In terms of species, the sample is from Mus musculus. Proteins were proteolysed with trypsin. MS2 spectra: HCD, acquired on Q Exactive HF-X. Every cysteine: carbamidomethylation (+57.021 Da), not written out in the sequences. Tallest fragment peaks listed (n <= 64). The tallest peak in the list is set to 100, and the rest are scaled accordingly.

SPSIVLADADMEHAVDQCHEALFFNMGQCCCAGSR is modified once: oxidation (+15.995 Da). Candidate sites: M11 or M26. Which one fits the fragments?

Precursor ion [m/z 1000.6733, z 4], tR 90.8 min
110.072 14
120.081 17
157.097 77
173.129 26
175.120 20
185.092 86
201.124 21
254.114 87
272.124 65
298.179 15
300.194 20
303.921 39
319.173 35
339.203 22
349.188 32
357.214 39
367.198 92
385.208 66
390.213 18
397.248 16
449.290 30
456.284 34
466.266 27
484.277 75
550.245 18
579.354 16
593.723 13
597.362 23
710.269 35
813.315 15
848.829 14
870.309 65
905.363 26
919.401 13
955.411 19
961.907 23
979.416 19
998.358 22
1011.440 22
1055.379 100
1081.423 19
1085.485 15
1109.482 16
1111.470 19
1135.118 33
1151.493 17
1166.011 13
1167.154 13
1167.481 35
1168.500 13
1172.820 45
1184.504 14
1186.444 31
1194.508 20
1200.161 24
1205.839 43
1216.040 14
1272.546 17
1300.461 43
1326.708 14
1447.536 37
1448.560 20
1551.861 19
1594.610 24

M11 fits y10 at 1186.444, y11 at 1300.461 and y12 at 1447.536; the alternative, M26, fails to. Position of the modification: M11. Written out: SPSIVLADADM[Oxidation]EHAVDQCHEALFFNMGQCCCAGSR.

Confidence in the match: firm
Identified fragments: 175.120 -> y1, 319.173 -> y3, 390.213 -> y4, 550.245 -> y5, 710.269 -> y6, 870.309 -> y7, 998.358 -> y8, 1055.379 -> y9, 1186.444 -> y10, 593.723 -> y10^2+, 1300.461 -> y11, 1447.536 -> y12, 1594.610 -> y13, 1135.118 -> y29^3+, 1172.820 -> y30^3+, 1205.839 -> y31^3+, 1272.546 -> y33^3+, 185.092 -> b2, 272.124 -> b3, 385.208 -> b4, 484.277 -> b5, 597.362 -> b6, 1111.470 -> b20^2+, 254.114 -> b3-H2O, 367.198 -> b4-H2O, 466.266 -> b5-H2O, 579.354 -> b6-H2O, 157.097 -> a2, 357.214 -> a4, 456.284 -> a5, 173.129 -> int SI-CO, 201.124 -> int SI, 298.179 -> int PSI, 300.194 -> int SIV, 397.248 -> int PSIV, 110.072 -> imm H, 120.081 -> imm F